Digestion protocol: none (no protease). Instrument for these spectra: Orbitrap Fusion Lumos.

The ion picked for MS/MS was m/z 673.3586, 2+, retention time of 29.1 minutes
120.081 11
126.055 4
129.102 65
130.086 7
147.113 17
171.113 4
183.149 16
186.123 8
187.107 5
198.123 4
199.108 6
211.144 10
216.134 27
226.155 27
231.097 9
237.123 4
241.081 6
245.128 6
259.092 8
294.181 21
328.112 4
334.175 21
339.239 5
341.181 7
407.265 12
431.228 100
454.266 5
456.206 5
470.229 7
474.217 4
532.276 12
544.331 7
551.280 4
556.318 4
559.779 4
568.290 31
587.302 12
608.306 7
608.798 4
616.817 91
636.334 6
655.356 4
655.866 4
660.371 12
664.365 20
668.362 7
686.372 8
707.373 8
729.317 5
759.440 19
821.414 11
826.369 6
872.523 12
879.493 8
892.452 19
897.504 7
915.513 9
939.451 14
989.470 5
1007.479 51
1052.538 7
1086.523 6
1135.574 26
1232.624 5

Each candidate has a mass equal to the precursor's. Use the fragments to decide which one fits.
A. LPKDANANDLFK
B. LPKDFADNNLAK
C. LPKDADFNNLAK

Answer: A (LPKDANANDLFK). Matched b and y fragment ions: 18 for A, 10 for B and 11 for C.

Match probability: 99%
Fragment matches:
| m/z | ion |
|---|---|
| 147.113 | y1 +K |
| 294.181 | y2 +F |
| 407.265 | y3 +L |
| 636.334 | y5 +ND |
| 707.373 | y6 +A |
| 821.414 | y7 +N |
| 892.452 | y8 +A |
| 1007.479 | y9 +D |
| 1135.574 | y10 +K |
| 568.290 | y10++ |
| 1232.624 | y11 +P |
| 616.817 | y11++ |
| 211.144 | b2 +LP |
| 339.239 | b3 +K |
| 454.266 | b4 +D |
| 939.451 | b9 |
| 470.229 | b9++ |
| 1052.538 | b10 +L |
| 129.102 | y1-H2O |
| 130.086 | y1-NH3 |
| 989.470 | y9-H2O |
| 559.779 | y10-NH3++ |
| 608.306 | y11-NH3++ |
| 183.149 | a2 |
| 226.155 | PK internal |
| 341.181 | PKD internal |
| 120.081 | Imm-F |